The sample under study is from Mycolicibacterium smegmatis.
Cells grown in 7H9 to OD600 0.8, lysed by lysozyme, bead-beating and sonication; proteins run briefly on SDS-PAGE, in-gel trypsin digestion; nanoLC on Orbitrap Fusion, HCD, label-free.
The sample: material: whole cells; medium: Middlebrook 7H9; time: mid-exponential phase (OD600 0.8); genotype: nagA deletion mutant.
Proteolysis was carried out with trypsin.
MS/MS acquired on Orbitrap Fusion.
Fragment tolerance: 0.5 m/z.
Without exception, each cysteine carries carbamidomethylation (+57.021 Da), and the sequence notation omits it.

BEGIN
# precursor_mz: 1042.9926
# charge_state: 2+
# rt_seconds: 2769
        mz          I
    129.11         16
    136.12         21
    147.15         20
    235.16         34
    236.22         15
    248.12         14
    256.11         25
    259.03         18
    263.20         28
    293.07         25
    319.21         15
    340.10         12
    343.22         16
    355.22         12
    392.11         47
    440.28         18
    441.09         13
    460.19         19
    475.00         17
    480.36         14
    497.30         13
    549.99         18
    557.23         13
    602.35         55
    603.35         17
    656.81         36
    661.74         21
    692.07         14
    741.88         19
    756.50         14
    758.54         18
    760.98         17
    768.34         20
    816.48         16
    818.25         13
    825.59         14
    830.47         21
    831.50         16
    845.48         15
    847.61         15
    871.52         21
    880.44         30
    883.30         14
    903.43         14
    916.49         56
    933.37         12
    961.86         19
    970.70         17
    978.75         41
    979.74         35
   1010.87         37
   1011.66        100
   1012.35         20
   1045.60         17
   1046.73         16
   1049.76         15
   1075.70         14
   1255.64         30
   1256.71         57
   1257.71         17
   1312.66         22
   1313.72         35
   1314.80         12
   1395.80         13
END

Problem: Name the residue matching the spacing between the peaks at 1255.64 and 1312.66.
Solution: The residue mass of glycine (G) is 57.02, which matches the gap of 57.02.

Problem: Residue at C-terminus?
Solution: The residue is lysine (K).

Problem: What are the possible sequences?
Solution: VYEM[Oxidation]SM[Oxidation]GPLEASRPWATK
Estimated confidence: very high, 99%

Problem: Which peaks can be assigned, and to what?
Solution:
y1 147.15
y2 248.12
y3 319.21
y5 602.35
y6 758.54
y7 845.48
y8 916.49
y9 1045.60
y11 1255.64
y12 1312.66
y12 2+ 656.81
y15 2+ 847.61
b2 263.20
b3 392.11
y1-H2O 129.11
a2 235.16
imm. Y 136.12
y5 isotope 603.35